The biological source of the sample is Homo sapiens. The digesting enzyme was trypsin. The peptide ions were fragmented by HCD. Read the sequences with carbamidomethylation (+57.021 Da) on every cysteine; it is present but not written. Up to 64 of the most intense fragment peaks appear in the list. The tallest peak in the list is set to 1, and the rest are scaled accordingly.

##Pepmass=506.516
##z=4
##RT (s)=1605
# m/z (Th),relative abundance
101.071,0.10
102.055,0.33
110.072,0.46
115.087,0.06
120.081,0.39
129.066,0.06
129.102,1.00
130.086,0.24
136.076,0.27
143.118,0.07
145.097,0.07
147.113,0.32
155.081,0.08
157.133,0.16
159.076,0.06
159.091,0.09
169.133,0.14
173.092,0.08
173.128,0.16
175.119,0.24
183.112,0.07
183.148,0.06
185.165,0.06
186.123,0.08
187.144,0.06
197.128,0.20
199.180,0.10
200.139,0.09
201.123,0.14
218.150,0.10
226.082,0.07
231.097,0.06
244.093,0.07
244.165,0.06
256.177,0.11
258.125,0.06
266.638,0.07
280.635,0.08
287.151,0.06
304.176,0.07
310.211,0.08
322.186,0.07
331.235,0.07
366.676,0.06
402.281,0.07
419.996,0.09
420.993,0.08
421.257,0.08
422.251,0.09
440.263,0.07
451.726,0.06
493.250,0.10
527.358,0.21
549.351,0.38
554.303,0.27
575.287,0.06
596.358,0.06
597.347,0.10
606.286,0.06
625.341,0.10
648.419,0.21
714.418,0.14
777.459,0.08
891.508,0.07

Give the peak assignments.
y1 +K = 147.113; y3 +RV = 402.281; y4 +F = 549.351; y5 +V = 648.419; y6 +E = 777.459; y7 +N = 891.508; b4 2+ = 280.635; b6 2+ +AT = 366.676; b8 2+ +VA = 451.726; y1-H2O = 129.102; y1-NH3 = 130.086; b2-H2O = 258.125; b9-H2O 2+ = 493.250; imm. E = 102.055; imm. H = 110.072; imm. F = 120.081

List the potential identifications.
KM[+15.9949]FHATVATENEVFRVK
Match confidence: 99%

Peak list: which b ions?
b4, b6 and b8.

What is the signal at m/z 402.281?
The annotation at m/z 402.281 is y3, which stands for the last 3 residues (RVK), charge 1+.

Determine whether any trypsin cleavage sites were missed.
Missed cleavage count: 2; located after K1 and R15.

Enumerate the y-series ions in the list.
y1, y3, y4, y5, y6 and y7.